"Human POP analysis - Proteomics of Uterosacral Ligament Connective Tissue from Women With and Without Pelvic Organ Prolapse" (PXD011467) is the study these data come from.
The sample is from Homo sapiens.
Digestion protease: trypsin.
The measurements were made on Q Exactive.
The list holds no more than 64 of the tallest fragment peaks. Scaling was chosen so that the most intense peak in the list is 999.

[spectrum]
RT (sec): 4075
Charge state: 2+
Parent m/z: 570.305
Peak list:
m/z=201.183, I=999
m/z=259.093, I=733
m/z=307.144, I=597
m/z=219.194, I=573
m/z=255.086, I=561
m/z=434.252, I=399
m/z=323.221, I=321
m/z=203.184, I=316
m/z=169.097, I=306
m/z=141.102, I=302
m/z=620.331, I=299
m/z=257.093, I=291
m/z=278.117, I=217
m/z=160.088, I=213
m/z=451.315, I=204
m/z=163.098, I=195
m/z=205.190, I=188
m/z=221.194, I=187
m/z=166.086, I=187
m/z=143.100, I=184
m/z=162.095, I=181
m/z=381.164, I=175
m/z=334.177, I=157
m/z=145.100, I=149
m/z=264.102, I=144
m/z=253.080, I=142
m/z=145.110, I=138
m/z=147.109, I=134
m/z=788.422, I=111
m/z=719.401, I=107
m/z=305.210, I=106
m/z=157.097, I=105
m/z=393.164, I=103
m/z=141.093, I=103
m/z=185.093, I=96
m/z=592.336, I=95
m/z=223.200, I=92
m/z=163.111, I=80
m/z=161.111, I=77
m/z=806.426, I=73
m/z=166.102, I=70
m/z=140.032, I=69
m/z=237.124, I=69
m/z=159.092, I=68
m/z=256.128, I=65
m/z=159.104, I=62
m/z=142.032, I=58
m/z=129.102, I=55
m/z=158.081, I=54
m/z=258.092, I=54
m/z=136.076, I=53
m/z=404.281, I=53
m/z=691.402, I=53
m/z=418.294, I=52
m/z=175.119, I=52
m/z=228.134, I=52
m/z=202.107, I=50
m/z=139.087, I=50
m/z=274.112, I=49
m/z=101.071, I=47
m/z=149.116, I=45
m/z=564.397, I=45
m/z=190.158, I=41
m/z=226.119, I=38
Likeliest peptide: [iTRAQ8plex]-EWVSPAF
P(correct): 75%
Precursor neutral mass: 1138.595 Da
Assignments: [(166.086, "y1"), (237.124, "y2"), (334.177, "y3"), (434.252, "b1"), (620.331, "b2"), (719.401, "b3"), (806.426, "b4"), (788.422, "b4-H2O"), (592.336, "a2"), (691.402, "a3"), (159.092, "imm W"), (305.210, "cleaved tag")]